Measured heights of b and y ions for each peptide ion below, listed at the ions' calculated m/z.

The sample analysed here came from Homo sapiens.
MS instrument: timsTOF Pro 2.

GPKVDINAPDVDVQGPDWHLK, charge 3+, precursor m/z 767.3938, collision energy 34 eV
-----
362.703 Th, 999 "b7++"
397.256 Th, 300 "y3+"
490.751 Th, 507 "y8++"
497.272 Th, 369 "b5+"
540.285 Th, 330 "y9++"
583.335 Th, 323 "y4+"
610.356 Th, 584 "b6+"
647.333 Th, 184 "y11++"
698.362 Th, 761 "y5+"
724.399 Th, 384 "b7+"
724.873 Th, 453 "b14++"
753.373 Th, 469 "y13++"
795.415 Th, 85 "y6+"
795.436 Th, 346 "b8+"
852.436 Th, 207 "y7+"
980.495 Th, 184 "y8+"
1079.563 Th, 192 "y9+"
1320.679 Th, 177 "b13+"
1505.759 Th, 77 "b15+"
-----

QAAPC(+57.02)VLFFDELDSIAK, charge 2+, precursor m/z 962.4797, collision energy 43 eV
-----
200.103 Th, 250 "b2+"
218.150 Th, 106 "y2+"
271.140 Th, 889 "b3+"
331.234 Th, 307 "y3+"
368.193 Th, 615 "b4+"
418.266 Th, 355 "y4+"
528.224 Th, 303 "b5+"
533.293 Th, 336 "y5+"
627.292 Th, 413 "b6+"
646.377 Th, 466 "y6+"
740.376 Th, 58 "b7+"
775.420 Th, 331 "y7+"
887.444 Th, 221 "b8+"
890.447 Th, 423 "y8+"
1034.513 Th, 58 "b9+"
1037.515 Th, 115 "y9+"
1149.540 Th, 523 "b10+"
1184.583 Th, 999 "y10+"
1278.582 Th, 53 "b11+"
1297.667 Th, 610 "y11+"
1391.666 Th, 101 "b12+"
1396.736 Th, 355 "y12+"
1556.766 Th, 125 "y13+"
1593.725 Th, 48 "b14+"
1653.819 Th, 389 "y14+"
-----

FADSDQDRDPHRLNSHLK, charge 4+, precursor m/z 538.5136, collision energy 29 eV
-----
334.140 Th, 174 "b3+"
434.262 Th, 190 "y7++"
484.288 Th, 206 "y4+"
502.791 Th, 999 "y8++"
551.317 Th, 602 "y9++"
598.331 Th, 729 "y5+"
686.881 Th, 507 "y11++"
909.454 Th, 476 "y15++"
1004.575 Th, 159 "y8+"
-----

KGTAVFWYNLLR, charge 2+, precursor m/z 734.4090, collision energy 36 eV
-----
358.208 Th, 844 "b4+"
401.287 Th, 450 "y3+"
457.277 Th, 816 "b5+"
604.345 Th, 141 "b6+"
678.393 Th, 718 "y5+"
790.425 Th, 352 "b7+"
864.473 Th, 478 "y6+"
953.488 Th, 169 "b8+"
1011.541 Th, 999 "y7+"
1067.531 Th, 141 "b9+"
1110.609 Th, 324 "y8+"
1181.647 Th, 310 "y9+"
1282.694 Th, 535 "y10+"
1293.699 Th, 141 "b11+"
1339.716 Th, 732 "y11+"
-----

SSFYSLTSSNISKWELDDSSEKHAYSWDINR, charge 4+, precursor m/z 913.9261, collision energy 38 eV
-----
322.140 Th, 226 "b3+"
402.246 Th, 322 "y3+"
485.203 Th, 247 "b4+"
517.273 Th, 451 "y4+"
572.235 Th, 215 "b5+"
581.275 Th, 483 "y9++"
645.323 Th, 440 "y10++"
703.352 Th, 269 "y5+"
753.360 Th, 999 "y12++"
790.384 Th, 118 "y6+"
796.876 Th, 988 "y13++"
854.390 Th, 591 "y14++"
911.903 Th, 344 "y15++"
915.949 Th, 494 "b16++"
953.448 Th, 107 "y7+"
968.445 Th, 333 "y16++"
1024.485 Th, 107 "y8+"
1032.967 Th, 344 "y17++"
1126.006 Th, 269 "y18++"
1161.544 Th, 247 "y9+"
1187.558 Th, 494 "b11+"
1190.054 Th, 365 "y19++"
1233.570 Th, 354 "y20++"
1246.577 Th, 118 "b22++"
1390.649 Th, 301 "y23++"
1484.689 Th, 301 "y25++"
1505.713 Th, 107 "y12+"
-----

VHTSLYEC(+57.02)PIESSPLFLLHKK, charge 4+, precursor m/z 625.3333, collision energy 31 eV
-----
525.351 Th, 102 "y4+"
538.298 Th, 213 "b5+"
541.840 Th, 611 "y9++"
638.435 Th, 426 "y5+"
701.362 Th, 842 "b6+"
706.419 Th, 537 "y12++"
754.945 Th, 509 "y13++"
834.961 Th, 999 "y14++"
898.587 Th, 268 "y7+"
990.435 Th, 194 "b8+"
995.640 Th, 407 "y8+"
1298.747 Th, 453 "y11+"
1411.831 Th, 231 "y12+"
-----

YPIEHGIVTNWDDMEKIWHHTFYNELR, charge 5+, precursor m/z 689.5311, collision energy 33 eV
-----
288.203 Th, 446 "y2+"
320.658 Th, 464 "b5++"
374.207 Th, 143 "b3+"
417.246 Th, 259 "y3+"
531.289 Th, 500 "y4+"
540.267 Th, 865 "y8++"
562.790 Th, 339 "b10++"
608.797 Th, 553 "y9++"
640.309 Th, 446 "b5+"
694.352 Th, 580 "y5+"
697.330 Th, 589 "b6+"
701.836 Th, 473 "y10++"
758.378 Th, 392 "y11++"
810.414 Th, 348 "b7+"
822.426 Th, 107 "y12++"
841.420 Th, 589 "y6+"
886.947 Th, 250 "y13++"
942.468 Th, 633 "y7+"
952.467 Th, 89 "y14++"
964.946 Th, 758 "b16++"
1009.981 Th, 490 "y15++"
1067.494 Th, 562 "y16++"
1079.527 Th, 999 "y8+"
1160.534 Th, 428 "y17++"
1216.586 Th, 116 "y9+"
1217.555 Th, 473 "y18++"
1268.079 Th, 303 "y19++"
1317.613 Th, 187 "y20++"
1402.665 Th, 223 "y10+"
1402.666 Th, 187 "y22++"
1425.680 Th, 277 "b12+"
1515.749 Th, 410 "y11+"
1535.717 Th, 518 "y24++"
1540.707 Th, 116 "b13+"
-----

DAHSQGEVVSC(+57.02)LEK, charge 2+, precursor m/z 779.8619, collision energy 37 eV
-----
276.155 Th, 549 "y2+"
324.130 Th, 869 "b3+"
389.239 Th, 739 "y3+"
411.162 Th, 539 "b4+"
539.221 Th, 350 "b5+"
549.270 Th, 250 "y4+"
596.242 Th, 400 "b6+"
636.302 Th, 999 "y5+"
725.285 Th, 529 "b7+"
735.371 Th, 230 "y6+"
824.353 Th, 529 "b8+"
834.439 Th, 210 "y7+"
923.422 Th, 280 "b9+"
963.482 Th, 120 "y8+"
1010.454 Th, 230 "b10+"
1020.503 Th, 749 "y9+"
1148.562 Th, 240 "y10+"
1170.484 Th, 729 "b11+"
1235.594 Th, 629 "y11+"
1283.568 Th, 100 "b12+"
1372.653 Th, 509 "y12+"
-----

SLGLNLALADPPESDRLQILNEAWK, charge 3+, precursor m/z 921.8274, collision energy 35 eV
-----
371.229 Th, 196 "b4+"
485.272 Th, 111 "b5+"
598.356 Th, 572 "b6+"
669.393 Th, 85 "b7+"
782.477 Th, 222 "b8+"
873.483 Th, 546 "y7+"
898.471 Th, 999 "y15++"
968.541 Th, 427 "b10+"
991.503 Th, 359 "y17++"
1048.045 Th, 85 "y18++"
1083.563 Th, 470 "y19++"
1140.105 Th, 632 "y20++"
1162.647 Th, 299 "b12+"
1197.127 Th, 196 "y21++"
1253.669 Th, 85 "y22++"
1282.179 Th, 316 "y23++"
1378.721 Th, 205 "b14+"
-----

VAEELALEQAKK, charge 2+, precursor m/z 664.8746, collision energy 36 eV
-----
275.208 Th, 522 "y2+"
300.155 Th, 252 "b3+"
346.245 Th, 306 "y3+"
429.198 Th, 351 "b4+"
474.303 Th, 270 "y4+"
542.282 Th, 891 "b5+"
603.346 Th, 990 "y5+"
613.319 Th, 378 "b6+"
716.430 Th, 423 "y6+"
787.467 Th, 999 "y7+"
900.551 Th, 675 "y8+"
1029.594 Th, 468 "y9+"
1158.636 Th, 252 "y10+"
1229.674 Th, 432 "y11+"
-----

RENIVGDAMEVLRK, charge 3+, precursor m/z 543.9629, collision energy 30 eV
-----
303.214 Th, 191 "y2+"
400.194 Th, 420 "b3+"
416.298 Th, 76 "y3+"
423.747 Th, 259 "y7++"
513.278 Th, 511 "b4+"
515.366 Th, 267 "y4+"
559.305 Th, 282 "y10++"
612.346 Th, 816 "b5+"
644.409 Th, 999 "y5+"
669.368 Th, 168 "b6+"
742.388 Th, 84 "b13++"
775.449 Th, 511 "y6+"
784.395 Th, 389 "b7+"
846.487 Th, 511 "y7+"
855.432 Th, 351 "b8+"
1018.535 Th, 168 "y9+"
1115.515 Th, 191 "b10+"
-----

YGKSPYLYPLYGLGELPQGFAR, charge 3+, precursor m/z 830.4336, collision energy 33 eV
-----
221.092 Th, 35 "b2+"
246.156 Th, 39 "y2+"
338.182 Th, 240 "y6++"
349.187 Th, 39 "b3+"
393.224 Th, 102 "y3+"
394.724 Th, 230 "y7++"
405.213 Th, 194 "b7++"
436.219 Th, 184 "b4+"
450.246 Th, 244 "y4+"
486.745 Th, 145 "b8++"
487.756 Th, 74 "y9++"
535.271 Th, 102 "b9++"
544.298 Th, 258 "y10++"
572.809 Th, 215 "y11++"
578.305 Th, 117 "y5+"
591.813 Th, 95 "b10++"
654.341 Th, 346 "y12++"
673.345 Th, 88 "b11++"
675.357 Th, 999 "y6+"
696.335 Th, 95 "b6+"
701.856 Th, 381 "b12++"
758.398 Th, 212 "b13++"
759.409 Th, 321 "y14++"
786.909 Th, 74 "b14++"
788.441 Th, 81 "y7+"
809.419 Th, 201 "b7+"
840.941 Th, 176 "y15++"
851.430 Th, 39 "b15++"
907.972 Th, 290 "b16++"
917.484 Th, 176 "y8+"
956.498 Th, 39 "b17++"
972.483 Th, 187 "b8+"
974.505 Th, 367 "y9+"
1027.541 Th, 35 "y18++"
1087.589 Th, 194 "y10+"
1144.611 Th, 215 "y11+"
1182.619 Th, 145 "b10+"
1307.674 Th, 155 "y12+"
1345.683 Th, 74 "b11+"
1402.704 Th, 78 "b12+"
1420.758 Th, 35 "y13+"
1515.788 Th, 39 "b13+"
1517.811 Th, 191 "y14+"
-----

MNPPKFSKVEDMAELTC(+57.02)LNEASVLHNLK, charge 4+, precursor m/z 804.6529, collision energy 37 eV
-----
246.091 Th, 512 "b2+"
260.197 Th, 192 "y2+"
312.695 Th, 413 "y5++"
374.240 Th, 999 "y3+"
405.745 Th, 477 "y7++"
440.196 Th, 645 "b4+"
441.264 Th, 59 "y8++"
505.785 Th, 310 "y9++"
511.299 Th, 221 "y4+"
515.281 Th, 172 "b9++"
562.807 Th, 226 "y10++"
568.291 Th, 300 "b5+"
579.802 Th, 153 "b10++"
619.349 Th, 143 "y11++"
624.383 Th, 330 "y5+"
637.316 Th, 49 "b11++"
699.364 Th, 364 "y12++"
715.360 Th, 246 "b6+"
723.451 Th, 212 "y6+"
738.355 Th, 103 "b13++"
806.430 Th, 231 "y14++"
810.483 Th, 157 "y7+"
859.418 Th, 113 "b15++"
870.951 Th, 148 "y15++"
881.520 Th, 103 "y8+"
906.470 Th, 226 "y16++"
971.990 Th, 128 "y17++"
989.957 Th, 212 "b17++"
1010.563 Th, 187 "y9+"
1094.025 Th, 157 "y19++"
1103.521 Th, 231 "b19++"
1124.606 Th, 335 "y10+"
1143.559 Th, 374 "y20++"
1168.042 Th, 212 "b20++"
1237.690 Th, 246 "y11+"
1251.122 Th, 246 "y22++"
1397.721 Th, 226 "y12+"
1404.665 Th, 103 "b12+"
1604.745 Th, 118 "b14+"
-----

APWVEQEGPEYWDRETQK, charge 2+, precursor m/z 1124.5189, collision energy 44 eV
-----
583.287 Th, 217 "b5+"
661.363 Th, 94 "y5+"
776.390 Th, 94 "y6+"
840.389 Th, 744 "b7+"
1125.532 Th, 999 "y8+"
1351.628 Th, 198 "y10+"
1408.649 Th, 207 "y11+"
1587.675 Th, 377 "b13+"
-----